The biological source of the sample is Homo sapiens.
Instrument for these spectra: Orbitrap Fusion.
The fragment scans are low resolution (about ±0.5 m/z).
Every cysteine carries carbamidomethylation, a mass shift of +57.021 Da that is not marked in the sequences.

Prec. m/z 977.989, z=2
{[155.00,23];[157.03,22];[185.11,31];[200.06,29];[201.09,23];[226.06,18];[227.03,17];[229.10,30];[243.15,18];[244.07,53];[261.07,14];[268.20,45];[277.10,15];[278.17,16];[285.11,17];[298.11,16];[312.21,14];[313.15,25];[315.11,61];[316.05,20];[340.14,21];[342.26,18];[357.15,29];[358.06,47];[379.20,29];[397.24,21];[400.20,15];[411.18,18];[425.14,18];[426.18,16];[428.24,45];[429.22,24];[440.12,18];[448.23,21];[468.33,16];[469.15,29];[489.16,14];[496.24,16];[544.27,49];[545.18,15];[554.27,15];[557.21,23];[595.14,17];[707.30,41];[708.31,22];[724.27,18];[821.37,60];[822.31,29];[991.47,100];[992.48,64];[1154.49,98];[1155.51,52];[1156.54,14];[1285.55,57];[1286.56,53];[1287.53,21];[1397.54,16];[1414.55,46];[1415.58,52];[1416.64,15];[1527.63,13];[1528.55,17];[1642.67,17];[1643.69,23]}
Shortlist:
- IAQDLEMYGINYFEIK(+8.01) [high, 99%]
Modified residues: a heavy SILAC label on K16
Elemental formula: C84[13C]6H135N17[15N]2O27S
Organism: Homo sapiens
Precursor neutral mass: 1953.963 Da
Interpreted peaks:
y1 +K(+8.01)	155.00
y2 +I	268.20
y3 +E	397.24
y4 +F	544.27
y5 +Y	707.30
y6 +N	821.37
y8 +GI	991.47
y8++	496.24
y9 +Y	1154.49
y10 +M	1285.55
y11 +E	1414.55
y12 +L	1527.63
y13 +D	1642.67
b2 +IA	185.11
b3 +Q	313.15
b4 +D	428.24
y3-H2O	379.20
y11-NH3	1397.54
b4-NH3	411.18
a2	157.03
a3	285.11
a4	400.20
y4 isotope	545.18
y5 isotope	708.31
y6 isotope	822.31
y8 isotope	992.48
y9 isotope	1155.51
y10 isotope	1286.56